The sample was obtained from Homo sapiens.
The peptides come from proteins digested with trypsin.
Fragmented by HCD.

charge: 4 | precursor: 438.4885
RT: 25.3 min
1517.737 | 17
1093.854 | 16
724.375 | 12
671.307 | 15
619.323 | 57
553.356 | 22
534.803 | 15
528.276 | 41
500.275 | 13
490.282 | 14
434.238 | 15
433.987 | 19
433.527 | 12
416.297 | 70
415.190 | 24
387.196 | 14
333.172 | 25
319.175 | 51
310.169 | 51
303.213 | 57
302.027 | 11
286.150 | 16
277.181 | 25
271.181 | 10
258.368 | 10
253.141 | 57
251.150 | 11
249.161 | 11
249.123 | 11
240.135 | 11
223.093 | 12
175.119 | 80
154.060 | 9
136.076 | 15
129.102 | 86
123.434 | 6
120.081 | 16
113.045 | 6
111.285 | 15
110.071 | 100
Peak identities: immonium H 110.071, immonium F 120.081, y1 175.119, int LH 251.150, y4^2 277.181, b2 286.150, y2 303.213, b5^2 333.172, a3 387.196, b3 415.190, y3 416.297, parent-H2O^4 433.987, parent-H2O^4 isotope 434.238, b4 528.276, y8-H2O^2 534.803, y4 553.356
Proposed sequence: ERELHEKFEHLKR (prob. 0.99)
Modifications: none | Error: -1.5 ppm | Matched intensity: 51% | Backbone bonds with an ion: 8 of 12 | Order taken from the database: E1-R2, E6-E9